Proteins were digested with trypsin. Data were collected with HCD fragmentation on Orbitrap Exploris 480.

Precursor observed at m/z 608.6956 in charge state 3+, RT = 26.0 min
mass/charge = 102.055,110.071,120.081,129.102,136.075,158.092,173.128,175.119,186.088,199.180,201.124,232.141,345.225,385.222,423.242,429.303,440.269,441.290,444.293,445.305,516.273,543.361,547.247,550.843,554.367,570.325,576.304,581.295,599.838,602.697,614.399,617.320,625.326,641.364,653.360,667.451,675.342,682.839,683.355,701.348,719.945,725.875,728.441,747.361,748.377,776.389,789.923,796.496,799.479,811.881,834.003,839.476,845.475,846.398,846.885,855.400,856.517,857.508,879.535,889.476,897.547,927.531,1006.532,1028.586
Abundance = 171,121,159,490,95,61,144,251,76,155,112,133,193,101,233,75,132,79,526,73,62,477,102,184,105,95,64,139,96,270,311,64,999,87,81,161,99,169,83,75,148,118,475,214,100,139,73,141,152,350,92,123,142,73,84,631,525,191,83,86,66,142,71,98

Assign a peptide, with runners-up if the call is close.
LLKAAGIETAGANAVVIGR
Est. probability: 99%

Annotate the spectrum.
102.055 (immonium E) | 158.092 (y1-NH3) | 175.119 (y1) | 199.180 (a2) | 232.141 (y2) | 345.225 (y3) | 440.269 (b9-H2O++) | 444.293 (y4) | 543.361 (y5) | 554.367 (b6) | 602.697 (p-H2O+++) | 614.399 (y6) | 641.364 (b14++) | 667.451 (b7) | 728.441 (y7) | 796.496 (b8) | 799.479 (y8) | 839.476 (y9-NH3) | 879.535 (b9-H2O) | 897.547 (b9) | 927.531 (y10) | 1028.586 (y11)

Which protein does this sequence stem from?
Bifunctional protein FolD (folD, B2UM17), residues 147 to 165.

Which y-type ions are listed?
y1, y2, y3, y4, y5, y6, y7, y8, y10 and y11.